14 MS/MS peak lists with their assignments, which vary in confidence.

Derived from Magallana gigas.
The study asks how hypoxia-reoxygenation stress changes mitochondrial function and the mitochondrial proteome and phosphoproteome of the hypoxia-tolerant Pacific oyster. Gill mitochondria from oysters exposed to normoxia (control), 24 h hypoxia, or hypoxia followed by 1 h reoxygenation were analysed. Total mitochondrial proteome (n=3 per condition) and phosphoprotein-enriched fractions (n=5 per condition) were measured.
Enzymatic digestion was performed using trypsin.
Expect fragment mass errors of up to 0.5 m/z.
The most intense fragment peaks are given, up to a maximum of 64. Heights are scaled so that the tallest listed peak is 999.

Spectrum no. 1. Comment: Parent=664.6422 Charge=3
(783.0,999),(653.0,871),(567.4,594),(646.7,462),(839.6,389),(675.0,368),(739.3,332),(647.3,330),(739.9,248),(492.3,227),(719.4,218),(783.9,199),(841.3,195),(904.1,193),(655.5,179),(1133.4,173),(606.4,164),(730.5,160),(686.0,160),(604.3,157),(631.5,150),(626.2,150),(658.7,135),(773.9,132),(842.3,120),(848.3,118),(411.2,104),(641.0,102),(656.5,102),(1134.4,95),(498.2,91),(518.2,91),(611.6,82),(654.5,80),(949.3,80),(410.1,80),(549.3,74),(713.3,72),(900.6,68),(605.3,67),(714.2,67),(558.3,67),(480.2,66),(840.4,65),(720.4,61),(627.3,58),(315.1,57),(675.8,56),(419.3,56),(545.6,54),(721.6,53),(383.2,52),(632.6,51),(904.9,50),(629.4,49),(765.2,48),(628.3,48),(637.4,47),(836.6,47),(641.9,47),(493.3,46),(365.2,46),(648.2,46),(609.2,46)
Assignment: unassigned

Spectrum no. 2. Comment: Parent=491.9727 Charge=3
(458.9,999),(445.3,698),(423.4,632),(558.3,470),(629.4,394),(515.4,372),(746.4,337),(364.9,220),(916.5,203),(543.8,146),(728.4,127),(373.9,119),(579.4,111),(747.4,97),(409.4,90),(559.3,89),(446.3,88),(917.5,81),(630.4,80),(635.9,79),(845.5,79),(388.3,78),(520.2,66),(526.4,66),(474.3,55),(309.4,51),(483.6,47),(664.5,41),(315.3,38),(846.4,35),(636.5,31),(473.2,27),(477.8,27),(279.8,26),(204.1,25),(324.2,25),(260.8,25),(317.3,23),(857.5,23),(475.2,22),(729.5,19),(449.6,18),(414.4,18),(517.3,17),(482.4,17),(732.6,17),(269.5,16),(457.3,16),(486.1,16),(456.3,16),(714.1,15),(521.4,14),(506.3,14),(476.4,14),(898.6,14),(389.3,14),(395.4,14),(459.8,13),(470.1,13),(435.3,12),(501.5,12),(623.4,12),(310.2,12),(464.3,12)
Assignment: not identified

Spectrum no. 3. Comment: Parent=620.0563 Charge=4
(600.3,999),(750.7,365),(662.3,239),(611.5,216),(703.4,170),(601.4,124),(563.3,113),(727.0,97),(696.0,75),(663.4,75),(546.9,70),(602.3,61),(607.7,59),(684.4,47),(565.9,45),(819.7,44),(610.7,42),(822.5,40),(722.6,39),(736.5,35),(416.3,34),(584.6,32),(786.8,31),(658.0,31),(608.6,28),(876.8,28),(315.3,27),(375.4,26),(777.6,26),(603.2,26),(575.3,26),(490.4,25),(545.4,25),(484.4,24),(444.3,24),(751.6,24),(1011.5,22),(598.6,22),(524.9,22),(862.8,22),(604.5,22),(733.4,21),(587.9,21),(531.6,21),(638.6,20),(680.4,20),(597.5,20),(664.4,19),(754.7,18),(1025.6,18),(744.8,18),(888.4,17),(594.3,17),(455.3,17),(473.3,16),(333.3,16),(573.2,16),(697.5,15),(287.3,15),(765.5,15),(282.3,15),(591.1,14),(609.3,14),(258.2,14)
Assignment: EVAAGHDPEKELLEHGFQDLSR
ID confidence: probable, 90%
Labelled peaks:
(600.3,999) y15(3+),(750.7,365) y20(3+),(662.3,239) b7-H2O,(611.5,216) none,(703.4,170) y18(3+),(601.4,124) none,(563.3,113) none,(727.0,97) y19(3+),(696.0,75) none,(663.4,75) b7-H2O isotope,(546.9,70) none,(602.3,61) none,(607.7,59) none,(684.4,47) none,(565.9,45) none,(819.7,44) none,(610.7,42) none,(822.5,40) y7,(722.6,39) none,(736.5,35) none,(416.3,34) none,(584.6,32) none,(786.8,31) none,(658.0,31) none,(608.6,28) none,(876.8,28) none,(315.3,27) none,(375.4,26) y3,(777.6,26) none,(603.2,26) none,(575.3,26) none,(490.4,25) y4,(545.4,25) none,(484.4,24) none,(444.3,24) none,(751.6,24) none,(1011.5,22) none,(598.6,22) none,(524.9,22) none,(862.8,22) none,(604.5,22) none,(733.4,21) none,(587.9,21) none,(531.6,21) none,(638.6,20) none,(680.4,20) b7,(597.5,20) none,(664.4,19) none,(754.7,18) none,(1025.6,18) none,(744.8,18) none,(888.4,17) none,(594.3,17) none,(455.3,17) none,(473.3,16) none,(333.3,16) none,(573.2,16) none,(697.5,15) none,(287.3,15) none,(765.5,15) none,(282.3,15) none,(591.1,14) none,(609.3,14) none,(258.2,14) none

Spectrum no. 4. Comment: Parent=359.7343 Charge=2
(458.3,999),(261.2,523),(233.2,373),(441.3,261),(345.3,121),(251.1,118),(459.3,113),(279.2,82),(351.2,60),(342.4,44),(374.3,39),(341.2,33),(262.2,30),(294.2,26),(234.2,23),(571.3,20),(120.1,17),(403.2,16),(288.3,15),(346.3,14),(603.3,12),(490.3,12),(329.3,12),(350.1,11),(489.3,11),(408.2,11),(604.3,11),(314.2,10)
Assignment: unassigned

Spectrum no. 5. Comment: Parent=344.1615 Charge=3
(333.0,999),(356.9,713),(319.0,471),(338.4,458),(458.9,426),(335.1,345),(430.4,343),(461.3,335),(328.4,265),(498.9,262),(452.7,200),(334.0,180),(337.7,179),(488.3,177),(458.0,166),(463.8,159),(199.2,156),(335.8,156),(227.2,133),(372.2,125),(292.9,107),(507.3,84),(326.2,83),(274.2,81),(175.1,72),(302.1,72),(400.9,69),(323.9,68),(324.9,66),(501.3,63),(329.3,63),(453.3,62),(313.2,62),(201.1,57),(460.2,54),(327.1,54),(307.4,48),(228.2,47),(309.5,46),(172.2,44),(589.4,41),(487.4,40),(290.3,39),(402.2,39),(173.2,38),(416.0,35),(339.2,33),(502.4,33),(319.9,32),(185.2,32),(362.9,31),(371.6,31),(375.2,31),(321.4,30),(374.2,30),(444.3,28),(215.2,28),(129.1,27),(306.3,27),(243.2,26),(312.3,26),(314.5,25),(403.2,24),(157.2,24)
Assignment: NGFGHDLDR
ID confidence: probable, 85%
Labelled peaks:
(333.0,999) none,(356.9,713) y6(2+),(319.0,471) b3,(338.4,458) precursor-H2O(3+),(458.9,426) y8(2+),(335.1,345) none,(430.4,343) y7(2+),(461.3,335) none,(328.4,265) y5(2+),(498.9,262) none,(452.7,200) none,(334.0,180) none,(337.7,179) none,(488.3,177) none,(458.0,166) none,(463.8,159) none,(199.2,156) none,(335.8,156) none,(227.2,133) none,(372.2,125) none,(292.9,107) none,(507.3,84) none,(326.2,83) none,(274.2,81) none,(175.1,72) y1,(302.1,72) none,(400.9,69) none,(323.9,68) none,(324.9,66) none,(501.3,63) none,(329.3,63) none,(453.3,62) none,(313.2,62) none,(201.1,57) none,(460.2,54) none,(327.1,54) none,(307.4,48) none,(228.2,47) none,(309.5,46) none,(172.2,44) b2,(589.4,41) none,(487.4,40) none,(290.3,39) y2,(402.2,39) none,(173.2,38) none,(416.0,35) none,(339.2,33) none,(502.4,33) none,(319.9,32) none,(185.2,32) none,(362.9,31) none,(371.6,31) none,(375.2,31) none,(321.4,30) none,(374.2,30) none,(444.3,28) none,(215.2,28) none,(129.1,27) none,(306.3,27) none,(243.2,26) none,(312.3,26) none,(314.5,25) none,(403.2,24) none,(157.2,24) none

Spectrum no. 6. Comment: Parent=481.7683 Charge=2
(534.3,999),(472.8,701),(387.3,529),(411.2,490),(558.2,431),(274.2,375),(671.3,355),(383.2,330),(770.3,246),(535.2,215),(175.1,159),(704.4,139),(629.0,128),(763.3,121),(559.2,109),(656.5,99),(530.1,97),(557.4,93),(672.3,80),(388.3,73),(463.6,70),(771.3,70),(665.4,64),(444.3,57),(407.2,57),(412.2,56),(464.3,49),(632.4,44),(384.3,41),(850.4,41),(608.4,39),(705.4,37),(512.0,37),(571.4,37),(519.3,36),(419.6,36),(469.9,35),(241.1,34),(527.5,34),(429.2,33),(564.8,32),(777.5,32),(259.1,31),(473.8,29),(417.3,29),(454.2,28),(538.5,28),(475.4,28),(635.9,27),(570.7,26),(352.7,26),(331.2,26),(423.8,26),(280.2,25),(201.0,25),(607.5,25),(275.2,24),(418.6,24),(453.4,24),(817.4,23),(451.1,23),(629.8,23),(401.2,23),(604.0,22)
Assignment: EEGLFLVR
ID confidence: probable, 95%
Labelled peaks:
(534.3,999) y4,(472.8,701) precursor-H2O(2+),(387.3,529) y3,(411.2,490) b4-H2O,(558.2,431) b5-H2O,(274.2,375) y2,(671.3,355) b6-H2O,(383.2,330) none,(770.3,246) b7-H2O,(535.2,215) y4 isotope,(175.1,159) y1,(704.4,139) y6,(629.0,128) none,(763.3,121) none,(559.2,109) b5-H2O isotope,(656.5,99) none,(530.1,97) none,(557.4,93) none,(672.3,80) b6-H2O isotope,(388.3,73) y3 isotope,(463.6,70) none,(771.3,70) b7-H2O isotope,(665.4,64) none,(444.3,57) none,(407.2,57) none,(412.2,56) b4-H2O isotope,(464.3,49) none,(632.4,44) none,(384.3,41) none,(850.4,41) none,(608.4,39) none,(705.4,37) y6 isotope,(512.0,37) none,(571.4,37) none,(519.3,36) none,(419.6,36) none,(469.9,35) none,(241.1,34) b2-H2O,(527.5,34) none,(429.2,33) b4,(564.8,32) none,(777.5,32) none,(259.1,31) b2,(473.8,29) none,(417.3,29) none,(454.2,28) none,(538.5,28) none,(475.4,28) none,(635.9,27) none,(570.7,26) none,(352.7,26) none,(331.2,26) none,(423.8,26) none,(280.2,25) none,(201.0,25) none,(607.5,25) none,(275.2,24) none,(418.6,24) none,(453.4,24) none,(817.4,23) none,(451.1,23) none,(629.8,23) none,(401.2,23) a4,(604.0,22) none

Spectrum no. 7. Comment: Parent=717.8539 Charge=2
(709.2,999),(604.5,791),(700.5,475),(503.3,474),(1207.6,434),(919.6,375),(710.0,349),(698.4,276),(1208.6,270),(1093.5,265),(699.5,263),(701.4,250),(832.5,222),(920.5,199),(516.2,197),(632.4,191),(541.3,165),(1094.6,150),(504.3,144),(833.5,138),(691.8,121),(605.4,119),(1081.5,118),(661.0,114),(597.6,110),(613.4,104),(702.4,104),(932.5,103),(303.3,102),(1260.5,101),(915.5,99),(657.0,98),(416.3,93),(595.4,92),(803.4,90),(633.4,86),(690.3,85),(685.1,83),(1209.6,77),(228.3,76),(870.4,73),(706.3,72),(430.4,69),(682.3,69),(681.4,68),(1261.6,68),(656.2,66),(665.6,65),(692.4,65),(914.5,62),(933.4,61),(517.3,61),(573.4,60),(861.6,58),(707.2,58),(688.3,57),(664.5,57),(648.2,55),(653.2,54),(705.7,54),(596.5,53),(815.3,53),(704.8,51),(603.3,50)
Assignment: INNM[Oxidation]DVTNVDKR
ID confidence: possible, 60%
Labelled peaks:
(709.2,999) precursor-H2O(2+),(604.5,791) y10(2+),(700.5,475) none,(503.3,474) none,(1207.6,434) y10,(919.6,375) none,(710.0,349) none,(698.4,276) none,(1208.6,270) y10 isotope,(1093.5,265) y9,(699.5,263) none,(701.4,250) none,(832.5,222) none,(920.5,199) none,(516.2,197) none,(632.4,191) none,(541.3,165) none,(1094.6,150) y9 isotope,(504.3,144) none,(833.5,138) none,(691.8,121) none,(605.4,119) none,(1081.5,118) none,(661.0,114) none,(597.6,110) none,(613.4,104) y5-H2O,(702.4,104) none,(932.5,103) none,(303.3,102) y2,(1260.5,101) b11,(915.5,99) none,(657.0,98) none,(416.3,93) y7(2+),(595.4,92) y10-H2O(2+),(803.4,90) none,(633.4,86) none,(690.3,85) none,(685.1,83) none,(1209.6,77) none,(228.3,76) b2,(870.4,73) none,(706.3,72) none,(430.4,69) none,(682.3,69) none,(681.4,68) none,(1261.6,68) b11 isotope,(656.2,66) none,(665.6,65) none,(692.4,65) none,(914.5,62) none,(933.4,61) none,(517.3,61) none,(573.4,60) none,(861.6,58) none,(707.2,58) none,(688.3,57) none,(664.5,57) none,(648.2,55) none,(653.2,54) none,(705.7,54) none,(596.5,53) none,(815.3,53) none,(704.8,51) none,(603.3,50) none

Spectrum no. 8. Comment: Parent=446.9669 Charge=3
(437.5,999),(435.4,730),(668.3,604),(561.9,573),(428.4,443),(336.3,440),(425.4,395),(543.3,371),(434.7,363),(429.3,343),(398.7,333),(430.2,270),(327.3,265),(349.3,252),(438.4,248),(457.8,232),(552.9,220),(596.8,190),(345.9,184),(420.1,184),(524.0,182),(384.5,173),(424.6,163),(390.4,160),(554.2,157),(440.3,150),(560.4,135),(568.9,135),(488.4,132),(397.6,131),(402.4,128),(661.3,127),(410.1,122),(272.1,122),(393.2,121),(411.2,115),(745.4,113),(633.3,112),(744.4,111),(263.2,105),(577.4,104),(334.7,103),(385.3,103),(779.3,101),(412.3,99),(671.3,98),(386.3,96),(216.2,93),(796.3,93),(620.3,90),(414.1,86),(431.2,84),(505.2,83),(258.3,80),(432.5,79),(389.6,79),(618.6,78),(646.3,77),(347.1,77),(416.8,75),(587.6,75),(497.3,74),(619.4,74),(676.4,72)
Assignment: unassigned

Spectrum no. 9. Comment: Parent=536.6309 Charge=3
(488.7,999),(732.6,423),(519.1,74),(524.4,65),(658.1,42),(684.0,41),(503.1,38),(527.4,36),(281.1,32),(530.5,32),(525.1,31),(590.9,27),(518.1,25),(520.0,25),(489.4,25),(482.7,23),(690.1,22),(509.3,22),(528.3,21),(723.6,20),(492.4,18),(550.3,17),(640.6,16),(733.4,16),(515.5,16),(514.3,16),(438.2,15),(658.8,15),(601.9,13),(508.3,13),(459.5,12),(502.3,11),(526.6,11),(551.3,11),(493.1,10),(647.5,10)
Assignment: no confident match

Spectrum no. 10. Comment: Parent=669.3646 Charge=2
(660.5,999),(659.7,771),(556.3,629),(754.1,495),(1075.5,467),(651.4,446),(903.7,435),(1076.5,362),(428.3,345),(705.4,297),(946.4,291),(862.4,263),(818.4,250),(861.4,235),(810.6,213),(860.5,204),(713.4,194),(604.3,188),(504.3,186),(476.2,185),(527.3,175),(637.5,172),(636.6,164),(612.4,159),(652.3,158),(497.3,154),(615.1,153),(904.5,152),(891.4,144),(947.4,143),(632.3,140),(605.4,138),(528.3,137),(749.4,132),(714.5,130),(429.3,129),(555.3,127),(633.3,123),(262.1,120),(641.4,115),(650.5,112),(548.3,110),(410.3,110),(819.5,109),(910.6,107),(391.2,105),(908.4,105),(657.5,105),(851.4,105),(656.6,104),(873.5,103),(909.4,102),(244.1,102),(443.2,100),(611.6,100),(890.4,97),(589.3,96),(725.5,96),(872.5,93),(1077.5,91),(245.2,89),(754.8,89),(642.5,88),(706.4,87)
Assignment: unassigned

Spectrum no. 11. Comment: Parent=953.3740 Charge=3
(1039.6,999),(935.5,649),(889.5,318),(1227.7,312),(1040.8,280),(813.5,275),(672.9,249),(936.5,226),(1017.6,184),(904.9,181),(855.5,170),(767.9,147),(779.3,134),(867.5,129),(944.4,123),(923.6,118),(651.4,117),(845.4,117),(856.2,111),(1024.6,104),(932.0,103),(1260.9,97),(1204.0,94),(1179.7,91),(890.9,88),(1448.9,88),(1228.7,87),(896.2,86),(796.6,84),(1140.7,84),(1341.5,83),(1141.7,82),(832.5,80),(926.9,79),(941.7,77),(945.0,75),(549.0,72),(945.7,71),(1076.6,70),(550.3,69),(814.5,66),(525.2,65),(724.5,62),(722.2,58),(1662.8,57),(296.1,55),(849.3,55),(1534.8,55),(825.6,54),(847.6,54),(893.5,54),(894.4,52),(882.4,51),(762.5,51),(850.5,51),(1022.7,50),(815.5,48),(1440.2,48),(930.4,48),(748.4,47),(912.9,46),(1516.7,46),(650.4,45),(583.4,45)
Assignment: unknown

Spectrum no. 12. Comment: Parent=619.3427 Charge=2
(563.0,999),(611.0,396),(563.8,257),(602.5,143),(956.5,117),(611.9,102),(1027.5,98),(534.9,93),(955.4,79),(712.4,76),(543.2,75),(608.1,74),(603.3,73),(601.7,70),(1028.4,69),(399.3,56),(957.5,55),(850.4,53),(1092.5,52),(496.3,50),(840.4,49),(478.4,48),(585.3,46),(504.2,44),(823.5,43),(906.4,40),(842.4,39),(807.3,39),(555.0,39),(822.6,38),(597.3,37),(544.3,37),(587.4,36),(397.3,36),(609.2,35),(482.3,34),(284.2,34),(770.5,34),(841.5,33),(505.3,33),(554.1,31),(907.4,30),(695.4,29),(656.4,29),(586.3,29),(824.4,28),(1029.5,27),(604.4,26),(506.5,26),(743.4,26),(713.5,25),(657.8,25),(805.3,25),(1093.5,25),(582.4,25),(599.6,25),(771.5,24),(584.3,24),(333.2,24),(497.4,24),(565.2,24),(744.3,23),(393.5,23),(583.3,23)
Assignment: unidentified

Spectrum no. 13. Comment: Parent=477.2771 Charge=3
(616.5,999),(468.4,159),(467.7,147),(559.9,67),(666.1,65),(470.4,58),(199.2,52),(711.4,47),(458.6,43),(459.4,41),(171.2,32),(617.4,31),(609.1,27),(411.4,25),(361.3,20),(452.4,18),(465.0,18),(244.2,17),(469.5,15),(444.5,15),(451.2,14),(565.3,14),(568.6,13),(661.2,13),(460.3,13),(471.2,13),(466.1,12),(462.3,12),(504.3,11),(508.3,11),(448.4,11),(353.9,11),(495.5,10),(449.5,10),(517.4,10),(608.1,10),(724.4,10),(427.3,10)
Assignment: no peptide assigned

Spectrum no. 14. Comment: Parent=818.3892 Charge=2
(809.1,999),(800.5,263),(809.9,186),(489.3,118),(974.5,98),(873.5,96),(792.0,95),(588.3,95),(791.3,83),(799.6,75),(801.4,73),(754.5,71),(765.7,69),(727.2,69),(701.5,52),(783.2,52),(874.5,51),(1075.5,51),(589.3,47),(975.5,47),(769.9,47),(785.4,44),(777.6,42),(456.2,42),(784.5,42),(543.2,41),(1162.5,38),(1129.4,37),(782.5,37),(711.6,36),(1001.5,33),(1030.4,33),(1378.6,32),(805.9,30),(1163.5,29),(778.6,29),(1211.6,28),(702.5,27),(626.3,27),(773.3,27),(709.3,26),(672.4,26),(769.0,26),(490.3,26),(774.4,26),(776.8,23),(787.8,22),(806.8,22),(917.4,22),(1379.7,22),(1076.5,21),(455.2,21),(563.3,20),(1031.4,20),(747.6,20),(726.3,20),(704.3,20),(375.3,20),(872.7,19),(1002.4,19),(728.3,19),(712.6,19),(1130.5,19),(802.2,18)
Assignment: none found